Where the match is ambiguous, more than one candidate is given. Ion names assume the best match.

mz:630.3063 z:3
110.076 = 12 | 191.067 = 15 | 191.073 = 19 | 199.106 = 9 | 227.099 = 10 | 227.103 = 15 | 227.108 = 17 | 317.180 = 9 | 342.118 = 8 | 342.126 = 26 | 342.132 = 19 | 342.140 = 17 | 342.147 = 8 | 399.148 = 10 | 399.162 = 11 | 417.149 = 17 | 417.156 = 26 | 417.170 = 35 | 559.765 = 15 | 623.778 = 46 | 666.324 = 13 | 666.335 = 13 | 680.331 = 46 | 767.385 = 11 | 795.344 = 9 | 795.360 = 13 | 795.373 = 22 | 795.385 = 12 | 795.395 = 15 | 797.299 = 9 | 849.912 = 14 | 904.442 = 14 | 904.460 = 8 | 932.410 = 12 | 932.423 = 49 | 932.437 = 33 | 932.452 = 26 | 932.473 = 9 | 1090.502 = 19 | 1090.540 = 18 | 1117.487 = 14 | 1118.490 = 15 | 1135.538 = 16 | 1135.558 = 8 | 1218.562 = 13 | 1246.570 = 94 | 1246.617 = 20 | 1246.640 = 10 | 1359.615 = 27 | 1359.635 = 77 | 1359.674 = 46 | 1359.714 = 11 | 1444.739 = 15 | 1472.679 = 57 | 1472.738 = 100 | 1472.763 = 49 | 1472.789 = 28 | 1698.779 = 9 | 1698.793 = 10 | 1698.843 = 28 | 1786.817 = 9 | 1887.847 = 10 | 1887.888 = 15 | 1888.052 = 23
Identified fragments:
y2 +DG 191.067
y4 +PE 417.156
b6 795.373
b7 +H 932.437
b8++ +W 559.765
b9 +Q 1246.570
b10 +L 1359.674
b10++ 680.331
b11 +L 1472.738
b13 +PE 1698.843
b13++ 849.912
y4-H2O 399.148
a6 767.385
a7 904.442
a11 1444.739
PED internal 342.126
Suggested sequence: YFREAQHWQLLPEDG
Probability correct: 0.95
Modifications: none | Calculated monoisotopic mass: 1887.8904 Da | Share of listed intensity explained: 36% | Bonds covered: 7 of 14 | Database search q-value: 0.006 | Species: Homo sapiens

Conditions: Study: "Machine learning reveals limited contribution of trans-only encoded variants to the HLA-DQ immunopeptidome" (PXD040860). The analysed material came from Homo sapiens. Recorded for this sample: run type: fraction series; strain: IHW09084; material: HLA-homozygous B lymphoblastoid cells; medium: RPMI with 15% fetal bovine serum and sodium pyruvate; extract: HLA-DQ-bound peptides (SPVL3 antibody affinity eluate); fraction: RP-HPLC fraction 23. No protease step here; the peptides were measured undigested. Acquisition instrument: TripleTOF 5600.